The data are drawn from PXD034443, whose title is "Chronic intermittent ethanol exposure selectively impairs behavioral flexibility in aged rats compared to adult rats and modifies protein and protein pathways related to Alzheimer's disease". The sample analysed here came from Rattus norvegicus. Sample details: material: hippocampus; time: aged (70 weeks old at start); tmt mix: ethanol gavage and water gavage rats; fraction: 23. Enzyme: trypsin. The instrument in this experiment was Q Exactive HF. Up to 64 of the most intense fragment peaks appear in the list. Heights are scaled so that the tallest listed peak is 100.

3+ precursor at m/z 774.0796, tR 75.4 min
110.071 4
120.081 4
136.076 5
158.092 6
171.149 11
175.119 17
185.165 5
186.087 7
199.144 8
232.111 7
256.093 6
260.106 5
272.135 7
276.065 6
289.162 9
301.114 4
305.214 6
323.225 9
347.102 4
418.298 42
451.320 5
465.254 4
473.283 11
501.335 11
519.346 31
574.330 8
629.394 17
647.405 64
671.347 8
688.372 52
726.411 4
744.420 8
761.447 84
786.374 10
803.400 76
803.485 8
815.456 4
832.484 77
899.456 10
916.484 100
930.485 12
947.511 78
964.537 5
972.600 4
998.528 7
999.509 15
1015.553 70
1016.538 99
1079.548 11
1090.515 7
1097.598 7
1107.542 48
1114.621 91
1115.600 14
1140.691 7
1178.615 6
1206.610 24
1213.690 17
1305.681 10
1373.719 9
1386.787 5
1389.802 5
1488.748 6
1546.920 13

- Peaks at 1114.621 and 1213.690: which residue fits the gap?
  The difference is 99.069, which corresponds to valine (V), residue mass 99.068.

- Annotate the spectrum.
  [(175.119, "y(1)"), (289.162, "y(2)"), (473.283, "y(4)"), (574.330, "y(5)"), (688.372, "y(6)"), (803.400, "y(7)"), (916.484, "y(8)"), (1015.553, "y(9)"), (1114.621, "y(10)"), (1213.690, "y(11)"), (1373.719, "y(12)"), (1488.748, "y(13)"), (418.298, "b(1)"), (519.346, "b(2)"), (647.405, "b(3)"), (761.447, "b(4)"), (832.484, "b(5)"), (947.511, "b(6)"), (1107.542, "b(7)"), (1206.610, "b(8)"), (1305.681, "b(9)"), (158.092, "y(1)-NH3"), (272.135, "y(2)-NH3"), (671.347, "y(6)-NH3"), (786.374, "y(7)-NH3"), (899.456, "y(8)-NH3"), (998.528, "y(9)-NH3"), (1097.598, "y(10)-NH3"), (501.335, "b(2)-H2O"), (629.394, "b(3)-H2O"), (744.420, "b(4)-NH3"), (815.456, "b(5)-NH3"), (930.485, "b(6)-NH3"), (1090.515, "b(7)-NH3"), (1079.548, "a(7)"), (1178.615, "a(8)"), (171.149, "VV-CO internal"), (186.087, "NA internal"), (199.144, "VV internal"), (232.111, "C[Carbamidomethyl]V-CO internal"), (260.106, "C[Carbamidomethyl]V internal"), (276.065, "DC[Carbamidomethyl] internal"), (301.114, "NAD internal"), (347.102, "ADC[Carbamidomethyl] internal"), (305.214, "whole tag")]

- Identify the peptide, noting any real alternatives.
  [TMTpro]-LTQNADC[Carbamidomethyl]VVVLDNTALNR - 99%